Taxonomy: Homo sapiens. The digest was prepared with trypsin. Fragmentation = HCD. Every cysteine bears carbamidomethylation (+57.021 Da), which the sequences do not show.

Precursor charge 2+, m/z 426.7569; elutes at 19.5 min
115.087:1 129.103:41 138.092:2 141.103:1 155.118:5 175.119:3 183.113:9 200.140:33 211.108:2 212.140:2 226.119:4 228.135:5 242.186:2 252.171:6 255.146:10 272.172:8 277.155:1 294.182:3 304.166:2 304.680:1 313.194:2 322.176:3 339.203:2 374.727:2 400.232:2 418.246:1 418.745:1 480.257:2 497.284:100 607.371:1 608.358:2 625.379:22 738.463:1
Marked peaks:
175.119: y1
272.172: y2
400.232: y3
497.284: y4
625.379: y5
313.194: y5(2+)
738.463: y6
228.135: b2
255.146: y2-NH3
480.257: y4-NH3
608.358: y5-NH3
304.680: y5-NH3(2+)
211.108: b2-NH3
339.203: b3-NH3
200.140: a2
418.246: prec-NH3(2+)
226.119: int PQ
242.186: int LK
Suggested sequence: NLKPQPR
Probability: 0.99
Alternative assignments: none
Calculated mass: 851.4977 Da; Error: +1.8 ppm; Intensity explained: 72%; Backbone bonds with an ion: 6 of 6; Protein: Dual specificity tyrosine-phosphorylation-regulated kinase 4 (DYRK4, Q9NR20); Measured neutral mass: 851.499 Da